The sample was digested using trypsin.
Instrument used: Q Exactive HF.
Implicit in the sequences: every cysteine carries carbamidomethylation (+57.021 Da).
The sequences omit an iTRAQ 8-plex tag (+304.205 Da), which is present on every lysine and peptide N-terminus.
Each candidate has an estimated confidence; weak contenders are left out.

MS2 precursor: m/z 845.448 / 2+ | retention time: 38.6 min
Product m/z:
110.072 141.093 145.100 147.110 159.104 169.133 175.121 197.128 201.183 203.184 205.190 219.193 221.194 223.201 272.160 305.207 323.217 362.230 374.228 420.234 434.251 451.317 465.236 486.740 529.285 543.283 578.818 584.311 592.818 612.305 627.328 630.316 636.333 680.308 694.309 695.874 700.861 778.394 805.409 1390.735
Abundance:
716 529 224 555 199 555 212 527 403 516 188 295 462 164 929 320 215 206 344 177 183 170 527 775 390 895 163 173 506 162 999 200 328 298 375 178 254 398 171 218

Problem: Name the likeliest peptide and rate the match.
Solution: DRSDHGLVSFPVG, 98%

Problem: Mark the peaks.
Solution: 110.072 [imm. H], 169.133 [internal PV-CO], 197.128 [internal PV], 272.160 [y3], 420.234 [b1], 486.740 [b6++], 543.283 [b7++], 592.818 [b8++], 627.328 [b9-H2O++], 636.333 [b9++], 700.861 [b10-H2O++], 778.394 [b4]

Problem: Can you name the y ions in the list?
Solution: y3.

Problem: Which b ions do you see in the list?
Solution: b1, b4, b6, b7, b8 and b9.